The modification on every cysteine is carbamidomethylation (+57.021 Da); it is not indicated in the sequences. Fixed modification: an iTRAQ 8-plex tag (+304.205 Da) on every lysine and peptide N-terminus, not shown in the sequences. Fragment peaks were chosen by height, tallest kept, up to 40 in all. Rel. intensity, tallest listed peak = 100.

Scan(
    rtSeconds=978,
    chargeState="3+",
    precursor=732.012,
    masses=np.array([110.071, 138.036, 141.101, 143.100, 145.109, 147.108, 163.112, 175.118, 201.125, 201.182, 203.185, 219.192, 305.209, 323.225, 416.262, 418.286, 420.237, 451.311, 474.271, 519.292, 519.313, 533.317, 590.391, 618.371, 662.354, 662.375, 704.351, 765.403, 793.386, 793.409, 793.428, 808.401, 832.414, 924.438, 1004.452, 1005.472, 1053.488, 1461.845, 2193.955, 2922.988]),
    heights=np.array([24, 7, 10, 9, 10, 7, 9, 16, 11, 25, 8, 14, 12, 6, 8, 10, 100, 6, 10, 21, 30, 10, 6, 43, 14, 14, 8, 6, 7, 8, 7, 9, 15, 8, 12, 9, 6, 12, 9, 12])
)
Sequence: DLEMMEHGDQTEIGER (confidence 99%)
Theoretical neutral mass: 2192.9985 Da
Precursor neutral mass: 2193.014 Da
Order not shown by the fragments: G8-D9, T11-E12, I13-E15
Peak assignments:
110.071 Imm-H
175.118 y(1)
305.209 whole tag
420.237 b(1)
474.271 y(4)
533.317 b(2)
662.375 b(3)
704.351 y(6)
765.403 a(4)
793.409 b(4)
832.414 y(7)
924.438 b(5)
1004.452 y(9)
1053.488 b(6)

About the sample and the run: Species sampled: Arachis hypogaea. Recorded for this sample: run type: fraction series; material: shell; extract: high-pH reversed-phase peptide fraction; itraq channels: mixed treatment conditions. The proteins underwent trypsin digestion. The measurements were made on TripleTOF 5600.